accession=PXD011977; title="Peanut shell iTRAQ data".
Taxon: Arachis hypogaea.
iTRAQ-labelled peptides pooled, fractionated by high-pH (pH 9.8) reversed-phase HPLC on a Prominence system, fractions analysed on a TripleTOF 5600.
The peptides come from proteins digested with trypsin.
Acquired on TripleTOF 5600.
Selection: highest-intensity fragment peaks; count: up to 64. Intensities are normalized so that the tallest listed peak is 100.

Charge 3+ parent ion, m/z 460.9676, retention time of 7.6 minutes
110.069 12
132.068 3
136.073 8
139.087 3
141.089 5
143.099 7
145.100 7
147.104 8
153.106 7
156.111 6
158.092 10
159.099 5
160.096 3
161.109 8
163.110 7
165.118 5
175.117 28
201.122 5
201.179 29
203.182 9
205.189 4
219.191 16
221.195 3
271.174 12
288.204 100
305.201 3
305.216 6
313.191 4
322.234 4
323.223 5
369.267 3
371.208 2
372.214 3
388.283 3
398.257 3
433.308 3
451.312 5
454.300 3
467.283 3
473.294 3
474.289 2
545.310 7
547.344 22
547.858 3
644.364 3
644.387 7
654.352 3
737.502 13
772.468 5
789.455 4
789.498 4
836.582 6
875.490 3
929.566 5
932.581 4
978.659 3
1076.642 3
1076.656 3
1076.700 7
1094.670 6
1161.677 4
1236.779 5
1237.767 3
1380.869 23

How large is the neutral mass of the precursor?
Mass (neutral) 1379.881 Da, computed as (m/z − 1.00728) × 3.

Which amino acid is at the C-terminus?
R (arginine).

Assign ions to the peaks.
175.117 y1, 288.204 y2, 545.310 y5, 644.364 y6, 737.502 b1, 369.267 b1 2+, 836.582 b2, 978.659 b4, 547.344 b5 2+, 158.092 y1-NH3, 271.174 y2-NH3, 1076.656 b5-NH3

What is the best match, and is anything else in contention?
(+304.21)-K(+304.21)VAADLR
Match confidence: probable

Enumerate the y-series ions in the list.
y1, y2, y5 and y6.